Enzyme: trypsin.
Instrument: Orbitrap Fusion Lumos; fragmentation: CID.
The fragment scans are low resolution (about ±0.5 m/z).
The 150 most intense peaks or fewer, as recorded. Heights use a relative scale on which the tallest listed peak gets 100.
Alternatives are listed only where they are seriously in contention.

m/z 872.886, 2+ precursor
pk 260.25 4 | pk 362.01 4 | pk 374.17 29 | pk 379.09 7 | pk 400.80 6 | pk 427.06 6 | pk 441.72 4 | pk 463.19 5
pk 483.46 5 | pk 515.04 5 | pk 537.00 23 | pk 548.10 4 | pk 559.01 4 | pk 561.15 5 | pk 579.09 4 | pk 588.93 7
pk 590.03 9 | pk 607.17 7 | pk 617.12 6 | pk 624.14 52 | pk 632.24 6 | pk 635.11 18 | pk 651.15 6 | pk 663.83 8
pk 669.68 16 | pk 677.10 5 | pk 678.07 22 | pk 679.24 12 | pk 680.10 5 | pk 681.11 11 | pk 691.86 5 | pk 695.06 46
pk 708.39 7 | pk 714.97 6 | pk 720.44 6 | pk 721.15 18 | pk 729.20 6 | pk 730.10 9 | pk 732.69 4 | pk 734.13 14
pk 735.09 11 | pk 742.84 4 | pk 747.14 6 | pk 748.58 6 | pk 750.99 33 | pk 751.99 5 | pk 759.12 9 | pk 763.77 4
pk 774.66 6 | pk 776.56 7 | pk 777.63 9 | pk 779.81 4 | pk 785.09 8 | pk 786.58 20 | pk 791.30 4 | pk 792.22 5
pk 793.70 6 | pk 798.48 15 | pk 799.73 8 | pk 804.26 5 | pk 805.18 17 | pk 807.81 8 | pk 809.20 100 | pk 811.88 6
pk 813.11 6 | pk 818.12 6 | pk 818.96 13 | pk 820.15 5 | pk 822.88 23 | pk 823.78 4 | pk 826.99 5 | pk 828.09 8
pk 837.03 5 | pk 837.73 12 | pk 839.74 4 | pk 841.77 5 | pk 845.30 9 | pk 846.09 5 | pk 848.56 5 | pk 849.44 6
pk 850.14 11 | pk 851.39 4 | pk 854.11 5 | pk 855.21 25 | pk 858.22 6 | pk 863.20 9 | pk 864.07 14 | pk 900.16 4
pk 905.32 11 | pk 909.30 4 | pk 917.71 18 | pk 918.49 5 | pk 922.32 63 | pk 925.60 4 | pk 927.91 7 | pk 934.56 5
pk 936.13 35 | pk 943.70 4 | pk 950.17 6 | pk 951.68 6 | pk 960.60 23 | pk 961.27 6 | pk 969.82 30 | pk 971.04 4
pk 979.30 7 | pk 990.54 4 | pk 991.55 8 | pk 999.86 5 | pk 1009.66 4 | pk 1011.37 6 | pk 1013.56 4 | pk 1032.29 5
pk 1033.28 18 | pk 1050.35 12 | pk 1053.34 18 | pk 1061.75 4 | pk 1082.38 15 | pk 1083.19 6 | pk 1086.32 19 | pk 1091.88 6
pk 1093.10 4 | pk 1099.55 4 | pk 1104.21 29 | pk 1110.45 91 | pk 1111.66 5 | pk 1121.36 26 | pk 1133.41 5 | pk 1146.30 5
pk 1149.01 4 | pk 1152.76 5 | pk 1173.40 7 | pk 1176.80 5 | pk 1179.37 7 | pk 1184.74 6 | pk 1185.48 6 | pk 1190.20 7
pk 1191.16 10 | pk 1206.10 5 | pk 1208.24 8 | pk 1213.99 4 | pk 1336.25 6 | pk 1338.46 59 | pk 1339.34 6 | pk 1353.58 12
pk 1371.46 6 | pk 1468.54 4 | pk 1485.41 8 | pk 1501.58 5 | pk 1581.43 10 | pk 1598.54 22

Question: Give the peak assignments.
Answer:
374.17	y3
537.00	y4
624.14	y5
695.06	y6
809.20	y7
922.32	y8
1053.34	y9
1110.45	y10
1338.46	y11
669.68	y11^2
1501.58	y12
750.99	y12^2
635.11	b5
936.13	b8
1050.35	b9
1121.36	b10
1208.24	b11
1371.46	b12
1485.41	b13
1598.54	b14
678.07	y6-NH3
791.30	y7-H2O
792.22	y7-NH3
905.32	y8-NH3
617.12	b5-H2O
805.18	b7-H2O
1032.29	b9-H2O
1033.28	b9-NH3
1104.21	b10-NH3
1190.20	b11-H2O
1191.16	b11-NH3
1581.43	b14-NH3
679.24	y6-NH3 13C
1339.34	y11 13C

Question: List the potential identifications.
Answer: GDAYC[+125.0477]GMLNASYNLK - secure

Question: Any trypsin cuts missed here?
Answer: None were missed.

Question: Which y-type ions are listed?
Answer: y3, y4, y5, y6, y7, y8, y9, y10, y11 and y12.

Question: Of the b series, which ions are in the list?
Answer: b5, b8, b9, b10, b11, b12, b13 and b14.

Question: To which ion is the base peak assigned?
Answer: m/z 809.20 is y7: the last 7 residues (NASYNLK), charge 1+.